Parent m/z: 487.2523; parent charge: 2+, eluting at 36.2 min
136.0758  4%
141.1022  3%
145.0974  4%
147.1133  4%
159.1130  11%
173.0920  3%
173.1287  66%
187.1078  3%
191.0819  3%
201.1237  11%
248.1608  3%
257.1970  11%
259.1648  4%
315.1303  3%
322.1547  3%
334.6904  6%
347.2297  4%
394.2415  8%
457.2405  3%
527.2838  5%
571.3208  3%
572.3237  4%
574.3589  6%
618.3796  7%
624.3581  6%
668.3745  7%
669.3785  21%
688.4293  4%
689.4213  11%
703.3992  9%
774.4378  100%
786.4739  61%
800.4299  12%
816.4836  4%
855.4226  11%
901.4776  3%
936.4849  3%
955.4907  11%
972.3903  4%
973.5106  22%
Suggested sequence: QSTTVTSHL
Match confidence: possible
Observed mass: 972.490 Da
Fragment matches:
| m/z | ion |
|---|---|
| 457.2405 | y4 |

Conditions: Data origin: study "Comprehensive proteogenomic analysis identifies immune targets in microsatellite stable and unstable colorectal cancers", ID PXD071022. The material is from Homo sapiens. Conditions of this sample: material: primary tumor tissue (colon); clinical group: gastrointestinal stromal tumor; extract: HLA class I peptides (W6/32 immunoprecipitation). The experiment did not involve protease digestion of the sample. Data acquired on Orbitrap Ascend.